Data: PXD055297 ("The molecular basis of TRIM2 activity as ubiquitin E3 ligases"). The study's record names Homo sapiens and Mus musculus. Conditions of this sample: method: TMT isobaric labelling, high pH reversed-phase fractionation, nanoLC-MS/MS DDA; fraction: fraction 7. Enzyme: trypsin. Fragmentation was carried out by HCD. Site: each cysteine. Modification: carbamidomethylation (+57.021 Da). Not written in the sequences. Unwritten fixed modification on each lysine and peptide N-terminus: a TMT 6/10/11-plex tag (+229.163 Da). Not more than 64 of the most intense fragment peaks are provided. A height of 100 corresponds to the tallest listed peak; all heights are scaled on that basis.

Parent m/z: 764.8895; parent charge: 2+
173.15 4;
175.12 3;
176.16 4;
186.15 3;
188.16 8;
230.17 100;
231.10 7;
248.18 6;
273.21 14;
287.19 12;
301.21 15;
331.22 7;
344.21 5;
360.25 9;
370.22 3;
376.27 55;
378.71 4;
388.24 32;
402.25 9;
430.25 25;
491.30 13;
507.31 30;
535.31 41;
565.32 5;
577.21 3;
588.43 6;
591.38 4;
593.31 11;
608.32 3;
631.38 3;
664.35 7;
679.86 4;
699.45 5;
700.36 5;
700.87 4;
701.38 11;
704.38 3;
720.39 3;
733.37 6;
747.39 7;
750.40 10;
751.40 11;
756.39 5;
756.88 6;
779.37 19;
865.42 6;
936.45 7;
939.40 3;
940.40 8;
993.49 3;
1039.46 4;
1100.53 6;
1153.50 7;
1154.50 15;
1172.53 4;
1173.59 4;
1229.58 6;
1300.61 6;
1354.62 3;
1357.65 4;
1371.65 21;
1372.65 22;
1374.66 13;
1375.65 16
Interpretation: AEYADCVDK
ID confidence: very high
PTMs: only the fixed ones
Molecular formula: C60[13C]8H107N13[15N]2O22S
Error: -0.0 ppm
Backbone bonds with an ion: 8 of 8
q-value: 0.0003
Protein match: Nucleoporin NUP188 (Nup188, Q6ZQH8)
Observed mass: 1527.764 Da
Residues the ladder does not order: none
Fragment assignments:
cleaved tag	230.17
y1	376.27
b2	430.25
b5	779.37
b1	301.21
a1	273.21
y2	491.30
b3	593.31
y4	750.40
a2	402.25
b8	1153.50
b4	664.35
y6	936.45
y4-NH3	733.37
y5	865.42
a3	565.32
b6	939.40